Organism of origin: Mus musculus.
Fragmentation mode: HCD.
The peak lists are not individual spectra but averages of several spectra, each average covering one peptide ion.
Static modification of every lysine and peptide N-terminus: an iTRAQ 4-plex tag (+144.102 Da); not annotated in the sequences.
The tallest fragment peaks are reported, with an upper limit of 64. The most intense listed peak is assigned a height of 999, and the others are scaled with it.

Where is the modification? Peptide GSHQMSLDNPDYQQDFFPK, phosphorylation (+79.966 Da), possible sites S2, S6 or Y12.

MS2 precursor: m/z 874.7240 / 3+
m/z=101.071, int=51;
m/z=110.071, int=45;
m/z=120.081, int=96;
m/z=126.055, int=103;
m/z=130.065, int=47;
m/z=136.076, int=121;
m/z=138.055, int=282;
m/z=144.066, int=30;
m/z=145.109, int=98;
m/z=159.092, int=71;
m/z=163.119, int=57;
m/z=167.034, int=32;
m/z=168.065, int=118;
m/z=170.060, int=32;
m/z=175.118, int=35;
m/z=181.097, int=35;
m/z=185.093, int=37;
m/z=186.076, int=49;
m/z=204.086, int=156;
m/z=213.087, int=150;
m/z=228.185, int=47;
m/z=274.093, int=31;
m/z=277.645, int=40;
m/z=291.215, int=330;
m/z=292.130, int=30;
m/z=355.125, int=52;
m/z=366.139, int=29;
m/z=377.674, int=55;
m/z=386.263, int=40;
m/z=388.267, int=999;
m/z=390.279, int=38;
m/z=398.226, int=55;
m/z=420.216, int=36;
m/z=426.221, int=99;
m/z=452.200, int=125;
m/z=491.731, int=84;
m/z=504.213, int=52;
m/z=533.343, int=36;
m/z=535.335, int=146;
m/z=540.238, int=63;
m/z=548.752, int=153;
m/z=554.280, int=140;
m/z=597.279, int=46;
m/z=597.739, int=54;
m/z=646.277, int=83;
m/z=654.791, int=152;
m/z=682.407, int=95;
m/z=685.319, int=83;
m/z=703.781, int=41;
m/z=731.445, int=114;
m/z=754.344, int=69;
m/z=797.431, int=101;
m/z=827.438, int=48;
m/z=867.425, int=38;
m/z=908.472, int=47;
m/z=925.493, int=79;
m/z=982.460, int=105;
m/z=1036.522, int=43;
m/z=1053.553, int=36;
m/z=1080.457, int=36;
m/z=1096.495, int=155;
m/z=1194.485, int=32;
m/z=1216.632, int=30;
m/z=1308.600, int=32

The location is S6: GSHQMS[+79.9663]LDNPDYQQDFFPK. When tested against b3 at 426.221, b4 at 554.280 and b5 at 685.319, the placement at S6 holds and the placement at S2 does not. S6, not Y12, is consistent with b9++ at 597.739, b10++ at 646.277 and b11++ at 703.781.

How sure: 0.99
Marked peaks: [(291.215, "y1"), (388.267, "y2"), (535.335, "y3"), (682.407, "y4"), (797.431, "y5"), (925.493, "y6"), (1053.553, "y7"), (1216.632, "y8"), (426.221, "b3"), (554.280, "b4"), (277.645, "b4++"), (685.319, "b5"), (1194.485, "b9"), (597.739, "b9++"), (646.277, "b10++"), (703.781, "b11++"), (908.472, "y6-NH3"), (1036.522, "y7-NH3"), (754.344, "b6-H3PO4"), (377.674, "b6-H3PO4++"), (867.425, "b7-H3PO4"), (982.460, "b8-H3PO4"), (491.731, "b8-H3PO4++"), (1096.495, "b9-H3PO4"), (548.752, "b9-H3PO4++"), (597.279, "b10-H3PO4++"), (1308.600, "b11-H3PO4"), (654.791, "b11-H3PO4++"), (398.226, "a3"), (185.093, "internal PD-CO"), (213.087, "internal PD"), (292.130, "internal YQ"), (504.213, "internal PDYQ"), (101.071, "Imm-Q"), (110.071, "Imm-H"), (120.081, "Imm-F"), (136.076, "Imm-Y"), (145.109, "tag ion")]